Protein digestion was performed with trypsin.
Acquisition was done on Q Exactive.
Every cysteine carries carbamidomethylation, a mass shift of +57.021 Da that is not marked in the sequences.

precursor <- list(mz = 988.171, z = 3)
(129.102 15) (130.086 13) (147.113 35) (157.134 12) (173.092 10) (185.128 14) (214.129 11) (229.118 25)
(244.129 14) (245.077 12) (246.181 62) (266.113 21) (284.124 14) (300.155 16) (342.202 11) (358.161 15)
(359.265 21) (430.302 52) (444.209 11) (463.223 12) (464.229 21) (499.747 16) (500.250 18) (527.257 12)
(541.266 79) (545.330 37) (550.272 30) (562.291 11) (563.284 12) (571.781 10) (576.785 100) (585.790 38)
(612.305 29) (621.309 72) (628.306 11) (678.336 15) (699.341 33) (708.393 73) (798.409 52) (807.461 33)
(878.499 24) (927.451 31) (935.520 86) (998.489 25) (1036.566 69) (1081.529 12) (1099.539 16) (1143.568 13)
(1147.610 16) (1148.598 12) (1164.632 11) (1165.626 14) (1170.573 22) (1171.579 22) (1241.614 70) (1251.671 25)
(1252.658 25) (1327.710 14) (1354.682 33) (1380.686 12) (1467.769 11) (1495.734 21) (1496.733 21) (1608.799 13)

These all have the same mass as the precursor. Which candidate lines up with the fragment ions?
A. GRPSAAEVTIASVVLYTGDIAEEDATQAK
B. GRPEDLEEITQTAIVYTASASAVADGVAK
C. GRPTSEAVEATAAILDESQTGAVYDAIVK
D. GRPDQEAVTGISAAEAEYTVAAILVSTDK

GRPTSEAVEATAAILDESQTGAVYDAIVK, labeled C.

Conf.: 0.99
Peak assignments: 147.11: y1, 246.18: y2, 359.27: y3, 430.30: y4, 545.33: y5, 708.39: y6, 807.46: y7, 878.50: y8, 935.52: y9, 1036.57: y10, 1164.63: y11, 1380.69: y13, 1495.73: y14, 1608.80: y15, 214.13: b2, 628.31: b6, 699.34: b7, 798.41: b8, 927.45: b9, 464.23: b9^2+, 998.49: b10, 499.75: b10^2+, 1099.54: b11, 550.27: b11^2+, 1170.57: b12, 585.79: b12^2+, 1241.61: b13, 621.31: b13^2+, 1354.68: b14, 1467.77: b15, 129.10: y1-H2O, 130.09: y1-NH3, 1147.61: y11-NH3, 1081.53: b11-H2O, 541.27: b11-H2O^2+, 576.79: b12-H2O^2+, 612.31: b13-H2O^2+, 157.13: internal AI-CO, 173.09: internal AT, 185.13: internal AI, 229.12: internal VE, 244.13: internal ATA, 245.08: internal DE, 300.16: internal EAV, 342.20: internal ILD, 358.16: internal LDE, 463.22: internal YDAI, 500.25: b10^2+ iso1, 1148.60: y11-NH3 iso1, 1165.63: y11 iso1, 1171.58: b12 iso1, 1496.73: y14 iso1